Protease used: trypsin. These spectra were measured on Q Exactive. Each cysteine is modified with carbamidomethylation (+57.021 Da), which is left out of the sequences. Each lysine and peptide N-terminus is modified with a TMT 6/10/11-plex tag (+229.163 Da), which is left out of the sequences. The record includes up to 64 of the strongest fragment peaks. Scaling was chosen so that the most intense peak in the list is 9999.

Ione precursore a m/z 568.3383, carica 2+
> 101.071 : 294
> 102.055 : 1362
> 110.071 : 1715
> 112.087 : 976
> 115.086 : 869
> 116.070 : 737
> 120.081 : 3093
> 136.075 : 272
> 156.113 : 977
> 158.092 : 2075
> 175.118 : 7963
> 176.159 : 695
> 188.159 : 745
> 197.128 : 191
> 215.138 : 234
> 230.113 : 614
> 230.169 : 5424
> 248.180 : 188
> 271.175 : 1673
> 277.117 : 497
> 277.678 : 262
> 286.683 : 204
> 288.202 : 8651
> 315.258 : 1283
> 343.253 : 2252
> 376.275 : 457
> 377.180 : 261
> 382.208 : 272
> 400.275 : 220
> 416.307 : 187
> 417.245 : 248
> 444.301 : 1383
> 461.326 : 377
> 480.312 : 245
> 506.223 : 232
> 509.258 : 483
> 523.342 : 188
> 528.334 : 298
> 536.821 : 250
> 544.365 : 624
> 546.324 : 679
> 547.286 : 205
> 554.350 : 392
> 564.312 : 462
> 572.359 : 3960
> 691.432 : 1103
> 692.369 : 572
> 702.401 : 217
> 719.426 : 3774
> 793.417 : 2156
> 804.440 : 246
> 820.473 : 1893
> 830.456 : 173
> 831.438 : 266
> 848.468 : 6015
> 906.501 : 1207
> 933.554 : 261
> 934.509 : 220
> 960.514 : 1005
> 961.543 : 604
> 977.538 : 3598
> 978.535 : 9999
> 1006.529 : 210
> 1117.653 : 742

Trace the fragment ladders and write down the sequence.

The precursor appears at m/z 568.3383 with charge 2+; its neutral mass is 1134.662 Da.

In the y series, reading runs from the C-terminus and begins at water plus a proton (19.018):
y1 175.118: +156.100 = R
y2 288.202: +113.084 = L/I
y3 417.245: +129.043 = E
y4 564.312: +147.067 = F
y5 692.369: +128.057 = Q
y6 793.417: +101.048 = T
From the last y ion to the whole peptide (MH+): 342.25 = L/I with the terminal +229.16

From a start of one proton (1.007), the b ions read from the N-terminal end:
b1 343.253: +342.246 = L/I with the terminal +229.16
b2 444.301: +101.048 = T
b3 572.359: +128.058 = Q
b4 719.426: +147.067 = F
b5 848.468: +129.042 = E
b6 961.543: +113.075 = L/I
Going from the last b ion to the whole peptide (MH+ minus water): 156.12 = R

The sequence assigned to this spectrum is LTQFELR, and its computed mass is 1134.660 Da. Telling L from I takes more than these masses.

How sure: very strong
Fragment assignments: 288.20 (y2), 175.12 (y1), 848.47 (b5), 230.17 (cleaved tag), 572.36 (b3), 719.43 (b4), 120.08 (imm. F), 343.25 (b1), 793.42 (y6), 158.09 (y1-NH3), 820.47 (a5), 271.18 (y2-NH3), 444.30 (b2), 102.06 (imm. E), 315.26 (a1), 691.43 (a4), 112.09 (imm. R-NH3), 544.37 (a3), 230.11 (internal-TQ), 961.54 (b6), 692.37 (y5), 277.12 (internal-FE), 564.31 (y4), 554.35 (b3-H2O), 101.07 (imm. Q), 831.44 (b5-NH3), 933.55 (a6), 377.18 (internal-TQF), 417.25 (y3), 506.22 (internal-TQFE), 702.40 (b4-NH3), 547.29 (y4-NH3), 416.31 (a2), 830.46 (b5-H2O)